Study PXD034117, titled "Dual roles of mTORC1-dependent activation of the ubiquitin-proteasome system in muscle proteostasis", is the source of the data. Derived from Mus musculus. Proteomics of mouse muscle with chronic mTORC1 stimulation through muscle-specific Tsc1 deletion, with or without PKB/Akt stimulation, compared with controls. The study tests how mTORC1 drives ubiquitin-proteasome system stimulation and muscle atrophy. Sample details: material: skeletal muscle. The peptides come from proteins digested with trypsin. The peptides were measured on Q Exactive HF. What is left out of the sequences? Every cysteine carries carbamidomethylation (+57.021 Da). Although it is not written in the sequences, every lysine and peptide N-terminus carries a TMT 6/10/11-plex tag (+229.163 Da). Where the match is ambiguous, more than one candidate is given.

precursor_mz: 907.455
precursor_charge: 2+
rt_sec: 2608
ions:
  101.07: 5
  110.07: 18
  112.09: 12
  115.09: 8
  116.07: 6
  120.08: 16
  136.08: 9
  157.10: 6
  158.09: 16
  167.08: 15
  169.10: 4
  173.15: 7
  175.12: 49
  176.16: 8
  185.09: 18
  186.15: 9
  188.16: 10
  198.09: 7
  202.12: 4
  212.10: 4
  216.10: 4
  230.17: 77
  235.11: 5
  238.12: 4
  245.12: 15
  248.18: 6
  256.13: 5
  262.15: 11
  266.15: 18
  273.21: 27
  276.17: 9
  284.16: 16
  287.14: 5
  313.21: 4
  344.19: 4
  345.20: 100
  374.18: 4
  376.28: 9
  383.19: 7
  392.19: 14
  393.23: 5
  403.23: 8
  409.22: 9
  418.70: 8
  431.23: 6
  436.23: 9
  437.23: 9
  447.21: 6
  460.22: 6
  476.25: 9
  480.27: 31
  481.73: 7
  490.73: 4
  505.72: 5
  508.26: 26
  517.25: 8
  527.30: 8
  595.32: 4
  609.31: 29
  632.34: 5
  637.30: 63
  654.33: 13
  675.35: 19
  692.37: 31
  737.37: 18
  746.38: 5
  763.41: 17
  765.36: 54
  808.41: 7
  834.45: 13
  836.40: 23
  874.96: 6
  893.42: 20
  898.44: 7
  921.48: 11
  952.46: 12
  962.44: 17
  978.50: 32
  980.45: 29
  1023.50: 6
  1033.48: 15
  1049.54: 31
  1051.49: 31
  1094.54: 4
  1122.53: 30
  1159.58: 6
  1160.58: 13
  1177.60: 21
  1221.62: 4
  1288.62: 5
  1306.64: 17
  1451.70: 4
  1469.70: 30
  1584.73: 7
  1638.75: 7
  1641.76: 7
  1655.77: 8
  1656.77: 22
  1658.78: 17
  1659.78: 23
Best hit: DYEQAGSAAPSVFSR (almost certain, 99%)
Modified residues: only the fixed ones
Molecular formula: C76[13C]4H121N20[15N]O27
Share of listed intensity explained: 75%
Bonds covered: 13 of 14
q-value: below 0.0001
Identified fragments: b1 (345.20) | intact tag (230.17) | b3 (637.30) | b4 (765.36) | y1 (175.12) | y10 (978.50) | b8 (1051.49) | a2 (480.27) | y11 (1049.54) | y6 (692.37) | y14 (1469.70) | b9 (1122.53) | b7 (980.45) | a3 (609.31) | b2 (508.26) | b5 (836.40) | y12 (1177.60) | b6 (893.42) | y6-17 (675.35) | a4 (737.37) | PSV-18 internal (266.15) | PS internal (185.09) | y7 (763.41) | b7-18 (962.44) | imm. F (120.08) | y1-17 (158.09) | PSV internal (284.16) | PS-18 internal (167.08) | b8-18 (1033.48) | y2-17 (245.12) | y3-17 (392.19) | y12-17 (1160.58) | y8 (834.45) | a7 (952.46) | imm. R-17 (112.09) | y9 (921.48) | y2 (262.15) | imm. Y (136.08) | y3 (409.22) | a5 (808.41) | AGS-18 internal (198.09) | precursor-18(2+) (898.44) | PSVF internal (431.23) | a8 (1023.50) | y12-18 (1159.58) | PS-28 internal (157.10) | AGSA internal (287.14) | FS internal (235.11) | imm. Q (101.07) | APS internal (256.13) | y7-17 (746.38) | APS-18 internal (238.12) | AP internal (169.10) | a9 (1094.54) | y5 (595.32) | AGS internal (216.10) | y14-18 (1451.70)